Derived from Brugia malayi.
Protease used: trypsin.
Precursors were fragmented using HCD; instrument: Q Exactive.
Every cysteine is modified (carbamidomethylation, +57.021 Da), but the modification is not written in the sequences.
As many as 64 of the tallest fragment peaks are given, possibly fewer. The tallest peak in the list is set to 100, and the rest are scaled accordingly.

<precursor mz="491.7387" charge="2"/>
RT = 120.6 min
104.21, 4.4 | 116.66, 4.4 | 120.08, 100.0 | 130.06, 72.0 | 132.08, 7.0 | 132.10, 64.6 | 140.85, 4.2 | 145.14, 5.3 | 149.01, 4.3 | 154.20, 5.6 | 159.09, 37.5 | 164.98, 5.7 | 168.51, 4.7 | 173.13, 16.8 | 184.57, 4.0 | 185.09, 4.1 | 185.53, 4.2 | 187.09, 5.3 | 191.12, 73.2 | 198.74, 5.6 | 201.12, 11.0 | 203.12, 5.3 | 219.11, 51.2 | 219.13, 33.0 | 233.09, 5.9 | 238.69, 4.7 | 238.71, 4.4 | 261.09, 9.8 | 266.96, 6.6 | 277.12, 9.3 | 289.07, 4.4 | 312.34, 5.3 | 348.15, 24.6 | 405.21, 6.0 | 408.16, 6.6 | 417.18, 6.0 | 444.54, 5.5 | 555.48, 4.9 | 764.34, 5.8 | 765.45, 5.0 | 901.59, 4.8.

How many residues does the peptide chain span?
It has 8 residues.

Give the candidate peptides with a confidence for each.
AFEMVWSL
Probability: 98%
Next best: nothing close

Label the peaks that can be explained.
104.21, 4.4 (none) | 116.66, 4.4 (none) | 120.08, 100.0 (Imm-F) | 130.06, 72.0 (none) | 132.08, 7.0 (none) | 132.10, 64.6 (y1) | 140.85, 4.2 (none) | 145.14, 5.3 (none) | 149.01, 4.3 (none) | 154.20, 5.6 (none) | 159.09, 37.5 (Imm-W) | 164.98, 5.7 (none) | 168.51, 4.7 (none) | 173.13, 16.8 (none) | 184.57, 4.0 (none) | 185.09, 4.1 (none) | 185.53, 4.2 (none) | 187.09, 5.3 (none) | 191.12, 73.2 (a2) | 198.74, 5.6 (none) | 201.12, 11.0 (y2-H2O) | 203.12, 5.3 (none) | 219.11, 51.2 (b2) | 219.13, 33.0 (y2) | 233.09, 5.9 (EM-CO internal) | 238.69, 4.7 (none) | 238.71, 4.4 (none) | 261.09, 9.8 (EM internal) | 266.96, 6.6 (none) | 277.12, 9.3 (FE internal) | 289.07, 4.4 (none) | 312.34, 5.3 (none) | 348.15, 24.6 (b3) | 405.21, 6.0 (y3) | 408.16, 6.6 (FEM internal) | 417.18, 6.0 (none) | 444.54, 5.5 (none) | 555.48, 4.9 (none) | 764.34, 5.8 (b6) | 765.45, 5.0 (none) | 901.59, 4.8 (none).

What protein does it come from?
Succinate dehydrogenase [ubiquinone] cytochrome b small subunit (bma-sdhd-1, A0A0I9N5R9), residues 163 to 170.

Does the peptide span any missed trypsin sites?
Zero.

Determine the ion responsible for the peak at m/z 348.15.
m/z 348.15 corresponds to b3, i.e. the first 3 residues (AFE), charge 1+.

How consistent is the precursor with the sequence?
m/z (calc) = 491.7388; error = -0.1 ppm.